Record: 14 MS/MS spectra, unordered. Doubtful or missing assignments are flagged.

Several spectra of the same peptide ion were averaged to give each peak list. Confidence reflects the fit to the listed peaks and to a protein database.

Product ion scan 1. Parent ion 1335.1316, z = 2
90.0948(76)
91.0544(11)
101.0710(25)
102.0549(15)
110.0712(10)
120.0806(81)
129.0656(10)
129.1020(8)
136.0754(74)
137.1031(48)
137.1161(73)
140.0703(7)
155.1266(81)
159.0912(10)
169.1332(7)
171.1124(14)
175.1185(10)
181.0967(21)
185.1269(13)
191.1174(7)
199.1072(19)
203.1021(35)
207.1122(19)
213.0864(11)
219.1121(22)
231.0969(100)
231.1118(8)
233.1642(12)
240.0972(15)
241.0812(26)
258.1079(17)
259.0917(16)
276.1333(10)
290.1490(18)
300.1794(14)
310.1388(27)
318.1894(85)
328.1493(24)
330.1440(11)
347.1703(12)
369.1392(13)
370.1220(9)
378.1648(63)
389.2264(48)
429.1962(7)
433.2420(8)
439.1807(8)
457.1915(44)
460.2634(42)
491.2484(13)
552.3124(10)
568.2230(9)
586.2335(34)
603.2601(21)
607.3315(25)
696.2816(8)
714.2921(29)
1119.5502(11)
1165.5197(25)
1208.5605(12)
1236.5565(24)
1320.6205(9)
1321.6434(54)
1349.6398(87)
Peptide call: TEFLFMDR[Label:13C(6)15N(4)]DALPTEEEQFAAYK[Label:13C(6)15N(2)] [99%]
Explained peaks:
101.0710 imm. Q
102.0549 imm. E
120.0806 imm. F
136.0754 imm. Y
137.1161 y1-H2O
155.1266 y1
171.1124 PT-CO internal
181.0967 PT-H2O internal
185.1269 AL internal
191.1174 FA-CO internal
199.1072 PT internal
203.1021 a2
213.0864 b2-H2O
219.1121 FA internal
231.0969 b2
240.0972 EQ-H2O internal
241.0812 EE-H2O internal
258.1079 EQ internal
259.0917 EE internal
276.1333 QF internal
290.1490 FAA internal
300.1794 y2-H2O
310.1388 PTE-H2O internal
318.1894 y2
328.1493 PTE internal
347.1703 QFA internal
378.1648 b3
389.2264 y3
457.1915 PTEE internal
460.2634 y4
491.2484 b4
586.2335 PTEEE internal
607.3315 y5
714.2921 PTEEEQ internal
1165.5197 b9
1208.5605 a10
1236.5565 b10
1320.6205 y11
1321.6434 a11
1349.6398 b11

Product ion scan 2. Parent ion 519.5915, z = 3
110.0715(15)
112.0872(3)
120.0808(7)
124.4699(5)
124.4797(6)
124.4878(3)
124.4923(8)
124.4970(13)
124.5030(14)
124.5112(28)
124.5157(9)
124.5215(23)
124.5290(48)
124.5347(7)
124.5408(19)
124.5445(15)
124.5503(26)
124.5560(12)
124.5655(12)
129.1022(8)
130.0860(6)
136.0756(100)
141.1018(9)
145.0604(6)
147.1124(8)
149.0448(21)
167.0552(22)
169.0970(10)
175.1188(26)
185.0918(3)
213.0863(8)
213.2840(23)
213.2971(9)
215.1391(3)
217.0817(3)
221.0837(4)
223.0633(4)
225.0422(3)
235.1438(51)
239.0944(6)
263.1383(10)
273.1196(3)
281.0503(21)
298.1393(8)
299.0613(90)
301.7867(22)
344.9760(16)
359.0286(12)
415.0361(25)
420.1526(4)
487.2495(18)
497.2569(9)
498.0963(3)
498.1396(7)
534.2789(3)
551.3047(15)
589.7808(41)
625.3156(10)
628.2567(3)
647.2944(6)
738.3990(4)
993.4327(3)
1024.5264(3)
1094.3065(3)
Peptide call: SGQM[Oxidation]ISAQLQNAHR [90%]
Explained peaks:
110.0715 imm. H
112.0872 imm. R-NH3
145.0604 b2
175.1188 y1
273.1196 b3
420.1526 b4
497.2569 y4
625.3156 y5
738.3990 y6
1024.5264 y9

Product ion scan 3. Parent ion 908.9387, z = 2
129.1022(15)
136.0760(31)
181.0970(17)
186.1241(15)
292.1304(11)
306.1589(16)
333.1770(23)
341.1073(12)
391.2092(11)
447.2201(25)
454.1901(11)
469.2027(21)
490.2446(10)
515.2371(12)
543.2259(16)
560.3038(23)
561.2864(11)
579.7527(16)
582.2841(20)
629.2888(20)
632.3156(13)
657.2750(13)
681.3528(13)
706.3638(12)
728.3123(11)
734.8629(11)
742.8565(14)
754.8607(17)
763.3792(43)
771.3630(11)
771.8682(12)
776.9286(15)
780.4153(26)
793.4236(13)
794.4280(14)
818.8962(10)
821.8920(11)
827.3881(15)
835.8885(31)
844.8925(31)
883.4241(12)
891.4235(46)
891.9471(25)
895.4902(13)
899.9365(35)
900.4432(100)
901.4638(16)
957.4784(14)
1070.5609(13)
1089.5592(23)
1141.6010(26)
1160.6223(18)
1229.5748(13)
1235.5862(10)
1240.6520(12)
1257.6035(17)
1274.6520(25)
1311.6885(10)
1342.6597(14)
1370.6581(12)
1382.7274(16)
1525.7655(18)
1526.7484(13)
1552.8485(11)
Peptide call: YQGGHNAGHTLVINGEK + a sodium ion in place of a proton (+21.982 Da) (site open) [99%]
Explained peaks:
129.1022 y1-H2O
136.0760 imm. Y
292.1304 b2
469.2027 y4
515.2371 a5
543.2259 b5
582.2841 y5
629.2888 a6
657.2750 b6
681.3528 y6
706.3638 y13++
728.3123 b7
734.8629 y14++
754.8607 y15-NH3++
763.3792 y15++
794.4280 y7
818.8962 y16-NH3++
827.3881 y16++
835.8885 b16++
895.4902 y8
899.9365 precursor-H2O++
900.4432 precursor-NH3++
1089.5592 y10
1160.6223 y11
1235.5862 b12
1257.6035 y12-NH3
1274.6520 y12
1525.7655 y15
1526.7484 y15 isotope

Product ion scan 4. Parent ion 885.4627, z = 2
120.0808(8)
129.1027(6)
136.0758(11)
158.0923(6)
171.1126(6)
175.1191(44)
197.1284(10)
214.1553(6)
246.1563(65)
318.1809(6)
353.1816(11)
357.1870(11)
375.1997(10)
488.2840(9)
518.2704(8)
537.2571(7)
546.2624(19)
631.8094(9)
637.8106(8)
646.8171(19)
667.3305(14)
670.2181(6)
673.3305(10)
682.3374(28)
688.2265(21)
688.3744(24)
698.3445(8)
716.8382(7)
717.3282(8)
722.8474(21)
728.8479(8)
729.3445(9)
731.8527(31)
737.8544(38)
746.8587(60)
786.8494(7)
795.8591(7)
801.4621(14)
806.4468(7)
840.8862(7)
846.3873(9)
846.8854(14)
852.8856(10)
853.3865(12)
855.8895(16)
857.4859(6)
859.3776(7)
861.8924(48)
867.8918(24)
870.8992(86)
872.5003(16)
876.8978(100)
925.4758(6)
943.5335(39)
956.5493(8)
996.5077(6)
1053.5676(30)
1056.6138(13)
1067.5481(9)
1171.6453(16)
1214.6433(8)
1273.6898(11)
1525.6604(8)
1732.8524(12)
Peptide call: FGIAGGSIAANIHLEGDK [90%]
Explained peaks:
120.0808 imm. F
129.1027 y1-H2O
318.1809 b3
698.3445 y6
925.4758 y8
996.5077 y9
1067.5481 y10

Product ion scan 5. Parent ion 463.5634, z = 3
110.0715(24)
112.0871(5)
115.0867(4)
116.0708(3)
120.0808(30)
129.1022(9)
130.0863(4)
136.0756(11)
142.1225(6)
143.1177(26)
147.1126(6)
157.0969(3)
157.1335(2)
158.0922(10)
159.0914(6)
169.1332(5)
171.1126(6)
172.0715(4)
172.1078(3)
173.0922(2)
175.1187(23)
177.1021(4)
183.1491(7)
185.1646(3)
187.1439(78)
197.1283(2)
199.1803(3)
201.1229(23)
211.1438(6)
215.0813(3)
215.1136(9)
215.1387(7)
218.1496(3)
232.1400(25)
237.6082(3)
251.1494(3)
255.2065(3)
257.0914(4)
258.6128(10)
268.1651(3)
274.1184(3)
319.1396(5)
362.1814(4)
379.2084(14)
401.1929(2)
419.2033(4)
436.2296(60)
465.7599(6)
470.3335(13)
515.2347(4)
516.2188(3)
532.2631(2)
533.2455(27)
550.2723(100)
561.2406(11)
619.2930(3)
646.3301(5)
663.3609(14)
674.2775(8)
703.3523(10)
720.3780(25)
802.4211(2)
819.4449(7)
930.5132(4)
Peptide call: M[Oxidation]T[Phospho]IKVGINGFGR [99%]
Explained peaks:
112.0871 imm. R-NH3
120.0808 imm. F
129.1022 VG-CO internal
143.1177 GI-CO internal
157.0969 VG internal
158.0922 y1-NH3
171.1126 GI internal
172.0715 NG internal
175.1187 y1
215.1136 y2-NH3
232.1400 y2
319.1396 NGF internal
362.1814 y3-NH3
379.2084 y3
419.2033 y4-NH3
436.2296 y4
465.7599 y9-NH3++
533.2455 y5-NH3
550.2723 y5
646.3301 y6-NH3
663.3609 y6
703.3523 y7-NH3
720.3780 y7
802.4211 y8-NH3
819.4449 y8
930.5132 y9-NH3

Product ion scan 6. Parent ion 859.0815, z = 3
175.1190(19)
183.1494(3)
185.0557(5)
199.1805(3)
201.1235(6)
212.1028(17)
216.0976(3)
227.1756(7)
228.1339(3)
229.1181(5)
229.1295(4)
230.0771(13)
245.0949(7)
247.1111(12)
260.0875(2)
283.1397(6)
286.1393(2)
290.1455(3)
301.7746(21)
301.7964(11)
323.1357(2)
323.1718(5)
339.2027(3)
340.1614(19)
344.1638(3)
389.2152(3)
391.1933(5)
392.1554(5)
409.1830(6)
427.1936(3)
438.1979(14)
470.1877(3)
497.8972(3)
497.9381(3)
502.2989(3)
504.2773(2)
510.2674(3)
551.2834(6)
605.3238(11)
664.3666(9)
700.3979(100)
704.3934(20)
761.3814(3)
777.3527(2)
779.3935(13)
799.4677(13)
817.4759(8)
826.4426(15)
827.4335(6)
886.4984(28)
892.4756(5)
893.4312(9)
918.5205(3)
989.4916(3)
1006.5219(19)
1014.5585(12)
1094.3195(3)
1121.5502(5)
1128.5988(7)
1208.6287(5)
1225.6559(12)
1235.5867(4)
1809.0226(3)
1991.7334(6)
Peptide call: QVSDGVAHIH[Phospho]ASFNNTIVTITDR [90%]
Explained peaks:
175.1190 y1
228.1339 b2
260.0875 SDG internal
290.1455 y2
391.1933 y3
470.1877 b5-NH3
504.2773 y4
605.3238 y5
704.3934 y6
777.3527 b8-NH3
799.4677 y7-H2O
817.4759 y7
918.5205 y8
1014.5585 y9-H2O
1128.5988 y10-H2O

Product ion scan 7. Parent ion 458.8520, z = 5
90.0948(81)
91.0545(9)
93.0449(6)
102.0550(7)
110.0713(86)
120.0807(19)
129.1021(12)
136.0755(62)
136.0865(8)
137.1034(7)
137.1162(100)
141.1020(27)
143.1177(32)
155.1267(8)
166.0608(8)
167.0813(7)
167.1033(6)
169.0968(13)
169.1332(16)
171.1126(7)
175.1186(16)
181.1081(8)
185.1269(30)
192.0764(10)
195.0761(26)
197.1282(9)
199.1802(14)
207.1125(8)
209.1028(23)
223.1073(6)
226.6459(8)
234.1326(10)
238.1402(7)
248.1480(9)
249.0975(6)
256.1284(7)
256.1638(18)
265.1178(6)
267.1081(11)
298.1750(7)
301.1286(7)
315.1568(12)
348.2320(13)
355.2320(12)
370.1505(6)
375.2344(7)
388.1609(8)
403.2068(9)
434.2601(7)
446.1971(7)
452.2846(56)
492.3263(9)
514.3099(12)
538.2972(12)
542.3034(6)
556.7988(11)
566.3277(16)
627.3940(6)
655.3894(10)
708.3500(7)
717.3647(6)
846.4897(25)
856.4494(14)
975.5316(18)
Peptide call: LLKEYLPASYHEGSK[Label:13C(6)15N(2)]NPVAR[Label:13C(6)15N(4)] [90%]
Explained peaks:
102.0550 imm. E
110.0713 imm. H
136.0755 imm. Y
169.1332 b3-H2O++
185.1269 y1
199.1802 a2
226.6459 y4++
256.1284 PAS internal
256.1638 y2
355.2320 y3
370.1505 SYH-H2O internal
388.1609 SYH internal
452.2846 y4
556.7988 y10++
566.3277 y5
717.3647 y13++
846.4897 y8
975.5316 y9

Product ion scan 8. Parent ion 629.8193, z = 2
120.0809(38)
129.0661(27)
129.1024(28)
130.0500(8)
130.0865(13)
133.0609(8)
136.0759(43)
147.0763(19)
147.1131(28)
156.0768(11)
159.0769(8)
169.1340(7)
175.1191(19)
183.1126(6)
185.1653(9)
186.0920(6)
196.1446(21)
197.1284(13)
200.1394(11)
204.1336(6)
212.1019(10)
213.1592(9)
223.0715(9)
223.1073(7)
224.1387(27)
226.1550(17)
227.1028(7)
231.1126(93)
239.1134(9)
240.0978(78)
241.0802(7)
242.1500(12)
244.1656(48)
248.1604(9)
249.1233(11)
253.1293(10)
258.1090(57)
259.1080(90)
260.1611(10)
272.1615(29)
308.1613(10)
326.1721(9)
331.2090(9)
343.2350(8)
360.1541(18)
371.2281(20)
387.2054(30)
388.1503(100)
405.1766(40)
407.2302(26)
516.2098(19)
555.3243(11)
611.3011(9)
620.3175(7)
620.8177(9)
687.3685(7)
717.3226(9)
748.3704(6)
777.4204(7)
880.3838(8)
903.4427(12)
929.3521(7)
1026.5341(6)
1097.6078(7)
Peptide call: QQVTDYYLTK [90%]
Explained peaks:
129.1024 y1-H2O
130.0865 y1-NH3
136.0759 imm. Y
147.1131 y1
239.1134 b2-H2O
240.0978 b2-NH3
248.1604 y2
343.2350 y3-H2O
620.8177 precursor-H2O++
687.3685 y5
717.3226 b6-H2O
880.3838 b7-H2O
903.4427 y7

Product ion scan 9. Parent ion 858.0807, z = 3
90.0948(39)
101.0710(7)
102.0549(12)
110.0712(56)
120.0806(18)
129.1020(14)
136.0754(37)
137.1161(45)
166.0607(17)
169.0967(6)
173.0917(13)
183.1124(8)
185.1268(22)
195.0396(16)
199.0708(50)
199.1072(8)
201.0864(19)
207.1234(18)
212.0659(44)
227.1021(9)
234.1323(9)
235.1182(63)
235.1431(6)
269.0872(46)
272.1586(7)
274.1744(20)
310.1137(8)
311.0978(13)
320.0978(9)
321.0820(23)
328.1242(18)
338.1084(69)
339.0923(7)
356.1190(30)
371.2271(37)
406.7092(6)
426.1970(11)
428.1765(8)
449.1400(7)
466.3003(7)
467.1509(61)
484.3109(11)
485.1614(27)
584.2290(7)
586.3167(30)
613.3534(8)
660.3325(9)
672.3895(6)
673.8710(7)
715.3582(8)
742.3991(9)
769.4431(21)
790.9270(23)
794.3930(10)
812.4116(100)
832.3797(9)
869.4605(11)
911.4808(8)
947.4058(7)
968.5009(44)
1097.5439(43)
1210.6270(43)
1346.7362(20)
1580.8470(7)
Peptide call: NNGSEVQSLDPHK[Ammonia-loss]IEGVPESNISR[Ammonia-loss] [60%]; or something unlisted [40%]
Explained peaks:
101.0710 imm. Q
102.0549 imm. E
110.0712 imm. H
212.0659 b2-NH3
269.0872 b3-NH3
356.1190 b4-NH3
485.1614 b5-NH3
584.2290 b6-NH3

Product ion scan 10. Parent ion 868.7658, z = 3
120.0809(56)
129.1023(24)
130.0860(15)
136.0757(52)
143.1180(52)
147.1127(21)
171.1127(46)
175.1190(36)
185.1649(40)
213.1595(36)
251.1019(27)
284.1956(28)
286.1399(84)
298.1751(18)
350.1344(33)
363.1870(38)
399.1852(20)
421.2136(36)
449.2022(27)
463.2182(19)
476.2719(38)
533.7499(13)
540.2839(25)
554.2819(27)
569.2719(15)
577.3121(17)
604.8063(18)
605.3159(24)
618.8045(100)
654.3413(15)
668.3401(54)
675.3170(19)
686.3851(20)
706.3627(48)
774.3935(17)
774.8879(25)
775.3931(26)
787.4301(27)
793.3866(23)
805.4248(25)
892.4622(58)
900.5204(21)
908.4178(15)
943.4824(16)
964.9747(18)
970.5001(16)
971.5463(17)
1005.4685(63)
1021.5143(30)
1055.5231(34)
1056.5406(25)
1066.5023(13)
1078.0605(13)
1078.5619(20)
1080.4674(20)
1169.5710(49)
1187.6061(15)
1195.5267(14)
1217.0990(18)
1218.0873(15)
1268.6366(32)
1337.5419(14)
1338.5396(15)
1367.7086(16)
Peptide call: VADYILSHAHEVVN[Deamidated]YSVTELSEK [99%]
Explained peaks:
129.1023 y1-H2O
130.0860 y1-NH3
136.0757 imm. Y
143.1180 a2
147.1127 y1
171.1127 b2
251.1019 YS internal
286.1399 b3
350.1344 ADY internal
363.1870 y3
421.2136 a4
449.2022 b4
463.2182 ADYI internal
476.2719 y4
554.2819 b10++
605.3159 y5
618.8045 b11++
668.3401 b12++
706.3627 y6
775.3931 b14++
805.4248 y7
892.4622 y8
970.5001 b9
1055.5231 y9
1056.5406 y9 isotope

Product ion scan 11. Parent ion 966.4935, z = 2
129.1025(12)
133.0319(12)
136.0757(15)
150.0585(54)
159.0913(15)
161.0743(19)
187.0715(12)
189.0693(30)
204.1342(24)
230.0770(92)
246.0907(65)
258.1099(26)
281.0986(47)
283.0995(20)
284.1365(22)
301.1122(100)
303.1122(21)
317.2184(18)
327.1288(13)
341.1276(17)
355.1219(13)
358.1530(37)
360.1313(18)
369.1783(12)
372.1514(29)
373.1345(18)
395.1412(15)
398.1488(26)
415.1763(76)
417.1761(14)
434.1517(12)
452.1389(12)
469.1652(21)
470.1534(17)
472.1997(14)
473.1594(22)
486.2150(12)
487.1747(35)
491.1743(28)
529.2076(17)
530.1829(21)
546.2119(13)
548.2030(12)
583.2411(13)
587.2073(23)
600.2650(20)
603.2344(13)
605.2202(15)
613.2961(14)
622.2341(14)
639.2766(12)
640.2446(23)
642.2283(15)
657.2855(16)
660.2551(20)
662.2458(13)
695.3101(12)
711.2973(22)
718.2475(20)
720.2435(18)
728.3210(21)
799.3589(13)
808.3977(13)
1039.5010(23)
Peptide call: RPGNGISPMEWYNLLGK [90%]
Explained peaks:
129.1025 y1-H2O
136.0757 imm. Y
159.0913 imm. W
204.1342 y2
317.2184 y3
613.2961 b11++
808.3977 b14++
1039.5010 b10

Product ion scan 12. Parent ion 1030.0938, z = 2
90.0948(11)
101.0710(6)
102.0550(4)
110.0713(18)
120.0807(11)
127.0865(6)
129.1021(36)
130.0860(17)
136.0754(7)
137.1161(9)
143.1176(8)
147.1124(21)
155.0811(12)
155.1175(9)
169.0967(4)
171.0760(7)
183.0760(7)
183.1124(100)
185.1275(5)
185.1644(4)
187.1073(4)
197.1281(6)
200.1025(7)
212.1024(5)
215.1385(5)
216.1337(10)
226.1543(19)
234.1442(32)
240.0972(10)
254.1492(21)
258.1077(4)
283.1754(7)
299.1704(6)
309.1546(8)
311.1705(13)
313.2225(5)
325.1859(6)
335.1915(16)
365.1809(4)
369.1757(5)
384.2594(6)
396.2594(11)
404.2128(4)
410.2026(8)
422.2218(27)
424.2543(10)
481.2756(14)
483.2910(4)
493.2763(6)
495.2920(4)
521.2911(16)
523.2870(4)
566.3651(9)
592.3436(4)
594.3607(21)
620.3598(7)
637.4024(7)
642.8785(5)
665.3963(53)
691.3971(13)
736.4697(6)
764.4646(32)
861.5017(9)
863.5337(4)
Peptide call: K[Label:13C(6)15N(2)]DELPK[Label:13C(6)15N(2)]VMAGLGIAVVSTSK [90%]
Explained peaks:
102.0550 imm. E
129.1021 y1-H2O
130.0860 y1-NH3
147.1124 y1
216.1337 y2-H2O
234.1442 y2
299.1704 AGLG internal
335.1915 y3
404.2128 y4-H2O
422.2218 y4
521.2911 y5
592.3436 PK[Label:13C(6)15N(2)]VMAG internal
620.3598 y6
691.3971 y7
861.5017 y9

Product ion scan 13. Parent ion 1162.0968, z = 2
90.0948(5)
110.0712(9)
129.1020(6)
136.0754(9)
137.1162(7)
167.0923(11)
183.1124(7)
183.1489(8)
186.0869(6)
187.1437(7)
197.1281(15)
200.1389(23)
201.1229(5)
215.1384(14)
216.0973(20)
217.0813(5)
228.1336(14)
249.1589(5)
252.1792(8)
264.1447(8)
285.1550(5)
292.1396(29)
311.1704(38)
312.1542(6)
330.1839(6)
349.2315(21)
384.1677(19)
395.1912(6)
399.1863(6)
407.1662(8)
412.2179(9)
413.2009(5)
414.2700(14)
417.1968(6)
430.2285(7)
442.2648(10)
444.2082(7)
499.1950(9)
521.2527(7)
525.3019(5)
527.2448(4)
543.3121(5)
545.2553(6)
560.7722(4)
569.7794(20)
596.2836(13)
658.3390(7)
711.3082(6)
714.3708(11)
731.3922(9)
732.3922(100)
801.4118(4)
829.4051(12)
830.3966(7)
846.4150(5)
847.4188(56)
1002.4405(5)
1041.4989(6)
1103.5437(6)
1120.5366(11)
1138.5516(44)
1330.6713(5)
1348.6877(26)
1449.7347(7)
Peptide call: ITNITDVTPIPHNGC[Nethylmaleimide]RPPK[Nethylmaleimide] [60%]; or something unlisted [40%]
Explained peaks:
110.0712 imm. H
187.1437 a2
197.1281 b2-H2O
215.1384 b2
311.1704 b3-H2O
312.1542 b3-NH3
414.2700 a4
442.2648 b4
525.3019 b5-H2O
543.3121 b5
658.3390 b6

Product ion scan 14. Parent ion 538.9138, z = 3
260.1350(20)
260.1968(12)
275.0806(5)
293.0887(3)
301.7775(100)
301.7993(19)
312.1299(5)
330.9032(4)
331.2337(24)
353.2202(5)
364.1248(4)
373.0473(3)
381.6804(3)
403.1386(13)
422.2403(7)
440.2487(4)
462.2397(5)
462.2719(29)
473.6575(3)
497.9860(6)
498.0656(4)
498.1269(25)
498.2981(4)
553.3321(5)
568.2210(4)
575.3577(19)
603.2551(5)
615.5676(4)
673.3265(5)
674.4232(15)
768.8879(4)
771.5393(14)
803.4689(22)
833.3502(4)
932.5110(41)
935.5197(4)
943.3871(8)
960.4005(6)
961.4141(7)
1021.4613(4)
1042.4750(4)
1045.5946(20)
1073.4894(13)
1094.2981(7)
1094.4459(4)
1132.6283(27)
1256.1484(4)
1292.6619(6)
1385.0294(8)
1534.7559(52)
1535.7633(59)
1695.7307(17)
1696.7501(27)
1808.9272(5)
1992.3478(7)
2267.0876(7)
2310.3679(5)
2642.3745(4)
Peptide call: AGNC[Carbamidomethyl]S[Phospho]LEEVIMAIK [99%]
Explained peaks:
260.1968 y2
331.2337 y3
403.1386 b4
462.2719 y4
575.3577 y5
674.4232 y6
803.4689 y7
932.5110 y8
1045.5946 y9

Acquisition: Derived from Escherichia coli. The spectra were recorded with HCD fragmentation.